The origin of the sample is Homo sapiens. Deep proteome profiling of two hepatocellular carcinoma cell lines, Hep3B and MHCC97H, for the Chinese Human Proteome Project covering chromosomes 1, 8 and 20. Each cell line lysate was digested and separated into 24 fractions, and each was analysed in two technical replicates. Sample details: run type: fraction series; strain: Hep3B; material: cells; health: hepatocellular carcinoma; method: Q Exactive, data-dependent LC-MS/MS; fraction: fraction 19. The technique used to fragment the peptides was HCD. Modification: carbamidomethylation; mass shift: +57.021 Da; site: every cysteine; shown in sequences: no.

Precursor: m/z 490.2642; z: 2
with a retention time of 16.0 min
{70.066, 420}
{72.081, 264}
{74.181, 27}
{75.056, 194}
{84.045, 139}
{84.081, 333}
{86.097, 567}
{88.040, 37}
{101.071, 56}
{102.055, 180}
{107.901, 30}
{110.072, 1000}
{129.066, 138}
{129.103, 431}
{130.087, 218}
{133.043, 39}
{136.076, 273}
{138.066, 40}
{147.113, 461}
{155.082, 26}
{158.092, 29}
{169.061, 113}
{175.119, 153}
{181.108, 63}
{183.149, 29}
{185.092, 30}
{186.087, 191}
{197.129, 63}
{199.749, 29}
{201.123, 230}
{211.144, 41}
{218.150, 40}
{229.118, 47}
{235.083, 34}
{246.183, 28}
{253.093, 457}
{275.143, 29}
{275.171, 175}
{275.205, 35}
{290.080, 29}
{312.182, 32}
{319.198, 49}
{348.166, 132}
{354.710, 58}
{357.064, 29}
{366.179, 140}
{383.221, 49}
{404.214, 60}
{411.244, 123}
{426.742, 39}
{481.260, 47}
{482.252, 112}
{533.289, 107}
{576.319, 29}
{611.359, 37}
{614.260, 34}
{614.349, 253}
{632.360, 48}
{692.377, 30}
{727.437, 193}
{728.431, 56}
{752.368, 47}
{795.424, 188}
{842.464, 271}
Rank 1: HDLPLEGAK (99%)
Molecular formula: C43H70N12O14
Backbone bonds with an ion: 7 of 8
Order not fixed by the main ion series: P4-L5
Peak identities: 110.072 = H immonium, 86.097 = L/I immonium, 147.113 = y1, 253.093 = b2, 129.103 = y1-H2O, 70.066 = P immonium, 84.081 = K-NH3 immonium, 842.464 = y8, 614.349 = y6, 201.123 = y2-NH3, 130.087 = y1-NH3, 727.437 = y7, 102.055 = E immonium, 275.171 = y3, 366.179 = b3, 84.045 = E-H2O immonium, 129.066 = internal GA, 348.166 = b3-H2O, 404.214 = y4, 101.071 = internal GA-CO, 481.260 = p-H2O++, 229.118 = internal DL, 211.144 = internal LP, 218.150 = y2, 88.040 = D immonium, 235.083 = b2-H2O, 576.319 = b5, 183.149 = internal LP-CO